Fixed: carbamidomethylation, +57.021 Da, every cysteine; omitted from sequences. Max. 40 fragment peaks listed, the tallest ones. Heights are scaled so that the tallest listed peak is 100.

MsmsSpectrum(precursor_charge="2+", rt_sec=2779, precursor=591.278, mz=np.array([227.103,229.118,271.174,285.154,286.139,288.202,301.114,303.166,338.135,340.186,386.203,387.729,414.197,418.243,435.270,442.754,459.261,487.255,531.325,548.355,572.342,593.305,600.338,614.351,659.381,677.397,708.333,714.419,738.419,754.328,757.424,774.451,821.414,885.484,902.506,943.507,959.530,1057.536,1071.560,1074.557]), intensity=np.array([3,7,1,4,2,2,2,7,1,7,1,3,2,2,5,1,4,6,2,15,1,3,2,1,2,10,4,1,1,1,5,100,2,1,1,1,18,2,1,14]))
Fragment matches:
y6: 754.33
Top hit: QLWEDFDTK
Certainty: weak, 60%
Lower-ranked matches: another sequence or form, weak, 40%
Neutral mass: 1180.541 Da

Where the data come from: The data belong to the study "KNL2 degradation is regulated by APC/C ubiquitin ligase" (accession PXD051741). Sample origin: Arabidopsis thaliana. Sample details: extract: IgG bead affinity purification, in-gel tryptic digest. Proteins were cut into peptides with trypsin. Instrument of acquisition: maXis.